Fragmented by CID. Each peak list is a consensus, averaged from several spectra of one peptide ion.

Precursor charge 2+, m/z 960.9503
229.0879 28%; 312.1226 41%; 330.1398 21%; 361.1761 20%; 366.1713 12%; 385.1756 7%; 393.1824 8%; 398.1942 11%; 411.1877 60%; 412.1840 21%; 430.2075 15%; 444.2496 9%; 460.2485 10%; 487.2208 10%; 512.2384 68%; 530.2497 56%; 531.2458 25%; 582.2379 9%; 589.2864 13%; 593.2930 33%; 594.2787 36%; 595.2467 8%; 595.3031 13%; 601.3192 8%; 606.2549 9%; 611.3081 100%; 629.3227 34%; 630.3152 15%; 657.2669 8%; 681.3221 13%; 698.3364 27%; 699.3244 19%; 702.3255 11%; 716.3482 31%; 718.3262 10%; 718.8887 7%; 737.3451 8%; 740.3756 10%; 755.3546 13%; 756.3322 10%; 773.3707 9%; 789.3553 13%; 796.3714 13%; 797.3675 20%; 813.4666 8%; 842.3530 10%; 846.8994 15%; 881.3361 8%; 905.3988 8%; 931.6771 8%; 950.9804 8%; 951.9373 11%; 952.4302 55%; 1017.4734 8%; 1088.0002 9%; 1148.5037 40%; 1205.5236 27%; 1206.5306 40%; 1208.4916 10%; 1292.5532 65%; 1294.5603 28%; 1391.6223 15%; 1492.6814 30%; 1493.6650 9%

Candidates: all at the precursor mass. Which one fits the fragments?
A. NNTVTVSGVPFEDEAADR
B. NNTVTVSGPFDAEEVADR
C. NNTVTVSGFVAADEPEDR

B, that is, NNTVTVSGPFDAEEVADR. A count of matched b and y ions gives 15 for A, 19 for B and 13 for C.

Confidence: 99%
Identified fragments: [(361.1761, "y3"), (460.2485, "y4"), (589.2864, "y5"), (718.3262, "y6"), (789.3553, "y7"), (1148.5037, "y10"), (1205.5236, "y11"), (1292.5532, "y12"), (1391.6223, "y13"), (1492.6814, "y14"), (796.3714, "y15^2"), (846.8994, "y16^2"), (229.0879, "b2"), (330.1398, "b3"), (530.2497, "b5"), (629.3227, "b6"), (716.3482, "b7"), (773.3707, "b8"), (1017.4734, "b10"), (312.1226, "b3-H2O"), (411.1877, "b4-H2O"), (412.1840, "b4-NH3"), (512.2384, "b5-H2O"), (611.3081, "b6-H2O"), (698.3364, "b7-H2O"), (699.3244, "b7-NH3"), (755.3546, "b8-H2O"), (756.3322, "b8-NH3"), (601.3192, "a6"), (951.9373, "precursor-H2O^2"), (952.4302, "precursor-NH3^2"), (531.2458, "b5 13C"), (630.3152, "b6 13C"), (1206.5306, "y11 13C"), (1493.6650, "y14 13C")]